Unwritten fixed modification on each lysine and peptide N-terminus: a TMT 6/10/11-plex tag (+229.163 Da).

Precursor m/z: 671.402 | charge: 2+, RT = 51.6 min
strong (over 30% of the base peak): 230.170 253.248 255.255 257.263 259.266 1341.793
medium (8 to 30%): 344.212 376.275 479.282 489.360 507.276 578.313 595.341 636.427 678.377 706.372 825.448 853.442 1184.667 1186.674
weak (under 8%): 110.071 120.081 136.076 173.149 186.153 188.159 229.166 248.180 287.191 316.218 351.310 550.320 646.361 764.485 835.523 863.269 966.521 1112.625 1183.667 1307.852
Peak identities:
| m/z | ion |
|---|---|
| 376.28 | y1 |
| 489.36 | y2 |
| 636.43 | y3 |
| 764.49 | y4 |
| 835.52 | y5 |
| 287.19 | b1 |
| 344.21 | b2 |
| 507.28 | b3 |
| 578.31 | b4 |
| 706.37 | b5 |
| 853.44 | b6 |
| 966.52 | b7 |
| 316.22 | a2 |
| 479.28 | a3 |
| 550.32 | a4 |
| 678.38 | a5 |
| 825.45 | a6 |
| 1341.79 | prec |
| 120.08 | imm. F |
| 136.08 | imm. Y |
| 230.17 | tag ion |
Best match: GGYAQFLK
Conf.: 0.99
Calculated mass: 1340.7858 Da
Share of listed intensity explained: 42%
Backbone bonds with an ion: 7 of 7
Protein match: Amidase domain-containing protein (KIW84_071938, A0A9D4VKD1)
Protein positions: 295-302
Residues the ladder does not order: none

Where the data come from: The sample was sourced from Lathyrus oleraceus subsp. oleraceus. Sample conditions: material: seed protein isolate. The protein sample was treated with trypsin for digestion. Data acquired on Q Exactive.